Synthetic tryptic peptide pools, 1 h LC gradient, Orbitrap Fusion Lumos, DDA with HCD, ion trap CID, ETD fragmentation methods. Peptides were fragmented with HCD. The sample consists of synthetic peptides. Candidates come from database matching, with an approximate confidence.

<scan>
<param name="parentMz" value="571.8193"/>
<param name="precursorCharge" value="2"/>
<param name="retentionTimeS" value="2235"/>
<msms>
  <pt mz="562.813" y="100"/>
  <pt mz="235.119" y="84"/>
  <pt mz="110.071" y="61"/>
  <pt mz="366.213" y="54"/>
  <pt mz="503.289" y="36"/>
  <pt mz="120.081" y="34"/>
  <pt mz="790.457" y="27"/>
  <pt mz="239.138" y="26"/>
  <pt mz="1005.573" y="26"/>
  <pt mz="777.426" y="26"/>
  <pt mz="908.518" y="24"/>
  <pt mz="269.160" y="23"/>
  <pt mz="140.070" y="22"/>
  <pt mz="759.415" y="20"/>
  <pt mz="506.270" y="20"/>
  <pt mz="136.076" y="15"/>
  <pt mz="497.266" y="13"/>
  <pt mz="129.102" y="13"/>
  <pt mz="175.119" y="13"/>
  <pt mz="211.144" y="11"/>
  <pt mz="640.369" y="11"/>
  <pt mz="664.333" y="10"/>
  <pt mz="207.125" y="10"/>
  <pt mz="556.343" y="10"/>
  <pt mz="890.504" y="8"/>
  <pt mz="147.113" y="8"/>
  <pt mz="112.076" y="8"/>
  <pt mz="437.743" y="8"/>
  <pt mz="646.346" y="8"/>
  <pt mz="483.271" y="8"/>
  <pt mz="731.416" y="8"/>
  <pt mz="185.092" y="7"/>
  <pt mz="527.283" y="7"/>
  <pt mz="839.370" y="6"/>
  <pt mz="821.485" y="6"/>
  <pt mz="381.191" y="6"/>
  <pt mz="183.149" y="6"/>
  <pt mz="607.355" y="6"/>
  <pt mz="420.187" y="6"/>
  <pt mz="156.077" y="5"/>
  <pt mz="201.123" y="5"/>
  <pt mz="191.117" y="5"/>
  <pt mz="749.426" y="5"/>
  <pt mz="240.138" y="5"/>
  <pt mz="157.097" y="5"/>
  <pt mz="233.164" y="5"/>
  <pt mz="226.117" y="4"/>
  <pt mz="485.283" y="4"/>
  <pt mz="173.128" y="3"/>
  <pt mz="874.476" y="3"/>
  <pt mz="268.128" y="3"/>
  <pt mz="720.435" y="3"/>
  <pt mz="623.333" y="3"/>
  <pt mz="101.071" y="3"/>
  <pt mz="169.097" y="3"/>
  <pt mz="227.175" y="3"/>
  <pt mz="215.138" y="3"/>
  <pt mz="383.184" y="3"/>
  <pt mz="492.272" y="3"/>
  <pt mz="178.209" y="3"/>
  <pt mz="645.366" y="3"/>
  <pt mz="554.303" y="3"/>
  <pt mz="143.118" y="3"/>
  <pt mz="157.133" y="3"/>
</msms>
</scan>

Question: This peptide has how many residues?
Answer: Residue count: 10.

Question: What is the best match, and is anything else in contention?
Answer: HPSTLQLPHL
Probability correct: 0.99

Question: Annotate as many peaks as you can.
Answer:
101.071  imm. Q
110.071  imm. H
157.097  internal-PS-CO
183.149  internal-LP-CO
185.092  internal-PS
207.125  a2
211.144  internal-LP
215.138  internal-TL
235.119  b2
269.160  y2
366.213  y3
437.743  b8++
497.266  b9-H2O++
503.289  y9++
506.270  b9++
527.283  internal-PSTLQ
562.813  precursor-H2O++
607.355  y5
640.369  internal-PSTLQL
664.333  b6
720.435  y6
749.426  a7
759.415  b7-H2O
777.426  b7
821.485  y7
874.476  b8
890.504  y8-H2O
908.518  y8
1005.573  y9